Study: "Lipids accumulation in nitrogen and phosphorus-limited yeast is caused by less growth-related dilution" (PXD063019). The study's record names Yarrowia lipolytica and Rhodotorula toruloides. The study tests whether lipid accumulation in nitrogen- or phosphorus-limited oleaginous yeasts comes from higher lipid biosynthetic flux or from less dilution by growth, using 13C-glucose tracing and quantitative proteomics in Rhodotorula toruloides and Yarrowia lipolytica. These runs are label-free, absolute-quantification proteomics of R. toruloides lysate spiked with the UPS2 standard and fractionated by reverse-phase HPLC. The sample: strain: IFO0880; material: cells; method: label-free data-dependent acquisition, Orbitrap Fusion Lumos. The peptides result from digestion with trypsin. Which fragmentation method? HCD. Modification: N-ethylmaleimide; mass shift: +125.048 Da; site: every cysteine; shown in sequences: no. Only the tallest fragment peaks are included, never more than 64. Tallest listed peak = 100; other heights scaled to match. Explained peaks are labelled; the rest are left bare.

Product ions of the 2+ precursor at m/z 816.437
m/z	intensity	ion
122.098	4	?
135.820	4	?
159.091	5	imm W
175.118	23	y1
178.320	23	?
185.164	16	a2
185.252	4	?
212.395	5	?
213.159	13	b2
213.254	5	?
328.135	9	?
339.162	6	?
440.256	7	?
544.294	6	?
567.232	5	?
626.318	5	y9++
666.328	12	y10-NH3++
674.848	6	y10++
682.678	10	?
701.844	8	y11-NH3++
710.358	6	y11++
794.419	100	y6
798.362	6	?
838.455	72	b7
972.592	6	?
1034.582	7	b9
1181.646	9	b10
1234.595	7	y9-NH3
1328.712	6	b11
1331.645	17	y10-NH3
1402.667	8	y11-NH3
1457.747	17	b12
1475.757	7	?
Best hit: VIAPWRDPVFFER (0.99)
PTMs: none
Chemical formula: C79H114N20O18
Calculated mass: 1630.8620 Da
Backbone bonds with an ion: 8 of 12
Residues the ladder does not order: V1-I2, W5-D7, P8-V9